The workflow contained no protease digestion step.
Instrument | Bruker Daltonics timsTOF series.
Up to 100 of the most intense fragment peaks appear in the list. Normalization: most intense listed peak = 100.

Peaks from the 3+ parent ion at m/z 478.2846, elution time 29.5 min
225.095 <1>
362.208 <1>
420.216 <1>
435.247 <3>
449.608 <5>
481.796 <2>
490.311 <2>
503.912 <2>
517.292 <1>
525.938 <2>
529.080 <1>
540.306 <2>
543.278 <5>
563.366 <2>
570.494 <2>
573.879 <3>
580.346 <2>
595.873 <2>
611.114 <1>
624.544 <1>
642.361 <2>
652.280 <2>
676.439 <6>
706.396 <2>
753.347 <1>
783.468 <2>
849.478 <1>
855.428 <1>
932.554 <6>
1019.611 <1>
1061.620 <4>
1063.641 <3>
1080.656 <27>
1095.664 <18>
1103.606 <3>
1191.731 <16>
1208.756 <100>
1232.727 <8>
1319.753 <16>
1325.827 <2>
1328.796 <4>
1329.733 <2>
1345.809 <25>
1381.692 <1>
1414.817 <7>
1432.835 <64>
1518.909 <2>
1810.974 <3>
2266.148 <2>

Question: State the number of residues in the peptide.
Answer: Number of residues: 11.

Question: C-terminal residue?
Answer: Leucine or isoleucine, symbol L/I.

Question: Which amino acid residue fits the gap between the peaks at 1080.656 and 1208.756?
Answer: The difference is 128.100, which corresponds to lysine (K), residue mass 128.095.

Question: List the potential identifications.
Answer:
1. SHKTFRIKRFL [99%]

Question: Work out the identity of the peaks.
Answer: 225.095: b2, 481.796: y7-NH3++, 490.311: y7++, 563.366: y4, 595.873: y9-H2O++, 642.361: b10-H2O++, 676.439: y5, 1063.641: y8-NH3, 1080.656: y8, 1191.731: y9-NH3, 1208.756: y9, 1328.796: y10-NH3, 1345.809: y10, 1432.835: parent

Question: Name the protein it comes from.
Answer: Large ribosomal subunit protein eL39 (RPL39, P62891), residues 3 to 13.

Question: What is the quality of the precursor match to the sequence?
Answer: The computed m/z is 478.2894; the error is therefore -10.0 ppm.

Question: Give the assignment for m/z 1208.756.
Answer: The peak at m/z 1208.756 belongs to y9, i.e. the last 9 residues (KTFRIKRFL), charge 1+.

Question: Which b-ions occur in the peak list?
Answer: b2.